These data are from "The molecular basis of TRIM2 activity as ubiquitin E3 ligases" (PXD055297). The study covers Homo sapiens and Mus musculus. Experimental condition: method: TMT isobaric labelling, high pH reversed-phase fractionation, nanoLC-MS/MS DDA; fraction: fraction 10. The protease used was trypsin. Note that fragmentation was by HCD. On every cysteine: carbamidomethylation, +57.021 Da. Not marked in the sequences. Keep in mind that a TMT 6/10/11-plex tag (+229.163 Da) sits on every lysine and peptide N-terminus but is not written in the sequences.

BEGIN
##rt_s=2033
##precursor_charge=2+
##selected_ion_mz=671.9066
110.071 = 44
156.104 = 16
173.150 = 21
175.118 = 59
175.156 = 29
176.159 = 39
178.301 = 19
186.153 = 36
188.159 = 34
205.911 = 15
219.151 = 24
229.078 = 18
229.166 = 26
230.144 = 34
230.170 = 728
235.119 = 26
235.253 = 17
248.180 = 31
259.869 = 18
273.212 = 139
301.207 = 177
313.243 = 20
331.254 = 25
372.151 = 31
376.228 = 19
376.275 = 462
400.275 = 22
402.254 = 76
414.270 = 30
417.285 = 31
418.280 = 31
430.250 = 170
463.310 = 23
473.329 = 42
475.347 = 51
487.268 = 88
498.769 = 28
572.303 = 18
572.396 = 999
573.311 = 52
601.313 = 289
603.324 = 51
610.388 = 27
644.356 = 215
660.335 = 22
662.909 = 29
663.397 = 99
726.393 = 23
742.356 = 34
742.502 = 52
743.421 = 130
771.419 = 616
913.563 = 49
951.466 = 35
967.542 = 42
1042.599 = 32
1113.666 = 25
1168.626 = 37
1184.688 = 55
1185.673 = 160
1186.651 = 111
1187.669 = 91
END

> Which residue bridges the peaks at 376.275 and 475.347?
With a residue mass of 99.068, valine (V) matches the gap of 99.072.

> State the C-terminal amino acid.
K (lysine).

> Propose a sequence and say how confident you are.
AEGNAVPVK, probability 99%

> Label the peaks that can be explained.
230.170 = cleaved tag, 273.212 = a(1), 301.207 = b(1), 372.151 = int. EGNA, 376.275 = y(1), 402.254 = a(2), 430.250 = b(2), 475.347 = y(2), 487.268 = b(3), 572.396 = y(3), 601.313 = b(4), 662.909 = p-18^2+, 663.397 = p-17^2+, 742.502 = y(5), 743.421 = a(6), 771.419 = b(6), 913.563 = y(7), 967.542 = b(8), 1042.599 = y(8)

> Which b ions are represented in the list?
b1, b2, b3, b4, b6 and b8.

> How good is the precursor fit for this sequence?
The m/z calculates to 671.9084, so the error is -2.6 ppm.

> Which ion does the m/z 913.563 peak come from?
That peak, m/z 913.563, is y(7): the last 7 residues (GNAVPVK), charge 1+.